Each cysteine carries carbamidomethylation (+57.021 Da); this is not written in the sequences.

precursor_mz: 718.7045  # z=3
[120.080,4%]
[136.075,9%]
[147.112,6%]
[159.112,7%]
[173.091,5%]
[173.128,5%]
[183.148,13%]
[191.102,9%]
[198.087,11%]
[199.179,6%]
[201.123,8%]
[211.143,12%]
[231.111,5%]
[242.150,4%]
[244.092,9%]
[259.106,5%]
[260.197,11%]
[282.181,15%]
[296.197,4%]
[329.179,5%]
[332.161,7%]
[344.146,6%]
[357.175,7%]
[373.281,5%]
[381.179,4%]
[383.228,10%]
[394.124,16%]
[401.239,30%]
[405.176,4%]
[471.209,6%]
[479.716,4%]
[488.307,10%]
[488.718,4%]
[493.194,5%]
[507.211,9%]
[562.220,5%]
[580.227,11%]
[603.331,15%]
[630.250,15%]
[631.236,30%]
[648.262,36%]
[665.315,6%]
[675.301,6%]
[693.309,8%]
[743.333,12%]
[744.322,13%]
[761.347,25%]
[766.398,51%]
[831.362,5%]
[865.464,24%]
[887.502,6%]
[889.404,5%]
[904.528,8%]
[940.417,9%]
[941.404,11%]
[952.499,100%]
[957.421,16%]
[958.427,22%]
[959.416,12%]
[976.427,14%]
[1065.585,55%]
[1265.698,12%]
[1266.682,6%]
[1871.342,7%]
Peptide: QFENEIQSLISVYDDILK
How sure: high
Mods: none | Calculated monoisotopic mass: 2153.0892 Da | Precursor error: +1.1 ppm | Intensity explained: 71% | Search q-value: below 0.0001 | Source protein: Septation ring formation regulator EzrA (ezrA, P64002) | Protein positions: 352-369 | Species: Staphylococcus aureus | Order not fixed by the main ion series: Q1-E3, N4-E5, S8-L9
Fragment matches: 952.50 (y8); 1065.59 (y9); 766.40 (y6); 648.26 (b5); 401.24 (internal SLIS); 631.24 (b5-NH3); 761.35 (b6); 865.46 (y7); 958.43 (b8-H2O); 394.12 (internal YDD); 603.33 (y5); 630.25 (b5-H2O); 744.32 (b6-NH3); 1265.70 (y11); 959.42 (b8-NH3); 743.33 (b6-H2O); 260.20 (y2); 488.31 (y4); 244.09 (internal EN); 136.08 (imm(Y)); 507.21 (internal YDDI); 201.12 (internal SL); 357.18 (internal NEI); 147.11 (y1); 344.15 (internal DDI); 493.19 (internal VYDD); 173.13 (internal SL-CO); 889.40 (b7); 329.18 (internal IQS); 373.28 (y3); 259.11 (b2-NH3); 242.15 (internal IQ); 405.18 (b3); 120.08 (imm(F))

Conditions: In terms of species, the sample is from Staphylococcus aureus. Proteins were digested with trypsin. Tandem mass spectra were obtained on Orbitrap Fusion Lumos.